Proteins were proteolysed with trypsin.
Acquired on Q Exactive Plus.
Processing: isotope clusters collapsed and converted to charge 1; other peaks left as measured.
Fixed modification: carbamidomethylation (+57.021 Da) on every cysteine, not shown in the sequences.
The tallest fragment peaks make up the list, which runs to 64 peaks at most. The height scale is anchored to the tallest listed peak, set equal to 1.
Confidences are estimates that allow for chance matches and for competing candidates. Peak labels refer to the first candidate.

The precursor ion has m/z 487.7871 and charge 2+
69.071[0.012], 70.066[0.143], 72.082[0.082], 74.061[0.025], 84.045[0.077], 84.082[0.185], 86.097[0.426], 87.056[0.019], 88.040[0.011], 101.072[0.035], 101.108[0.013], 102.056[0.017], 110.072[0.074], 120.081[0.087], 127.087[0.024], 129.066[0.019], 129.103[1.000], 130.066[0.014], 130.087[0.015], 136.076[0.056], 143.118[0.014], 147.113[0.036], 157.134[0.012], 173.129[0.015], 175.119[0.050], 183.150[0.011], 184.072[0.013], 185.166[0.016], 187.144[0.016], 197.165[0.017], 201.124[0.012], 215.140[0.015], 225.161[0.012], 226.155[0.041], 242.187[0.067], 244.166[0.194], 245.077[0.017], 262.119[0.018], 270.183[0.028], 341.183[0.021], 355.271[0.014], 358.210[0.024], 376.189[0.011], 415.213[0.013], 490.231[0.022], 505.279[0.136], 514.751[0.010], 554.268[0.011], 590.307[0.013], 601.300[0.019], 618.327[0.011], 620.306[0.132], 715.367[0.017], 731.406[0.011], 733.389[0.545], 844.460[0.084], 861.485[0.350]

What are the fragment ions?
147.113 = y1 +K, 244.166 = y2 +P, 358.210 = y3 +N, 505.279 = y4 +F, 620.306 = y5 +D, 733.389 = y6 +L, 861.485 = y7 +K, 242.187 = b2 +IK, 355.271 = b3 +L, 731.406 = b6 +DFN, 129.103 = y1-H2O, 130.087 = y1-NH3, 226.155 = y2-H2O, 341.183 = y3-NH3, 844.460 = y7-NH3, 225.161 = b2-NH3, 262.119 = FN internal, 376.189 = LDF internal, 490.231 = LDFN internal, 70.066 = Imm-P, 84.082 = Imm-K-NH3, 86.097 = Imm-L/I, 87.056 = Imm-N, 88.040 = Imm-D, 101.108 = Imm-K, 120.081 = Imm-F

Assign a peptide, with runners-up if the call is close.
IKLDFNPK 99%

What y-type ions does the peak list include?
y1, y2, y3, y4, y5, y6 and y7.

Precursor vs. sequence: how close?
The error is 0.0 ppm relative to the theoretical m/z of 487.7871.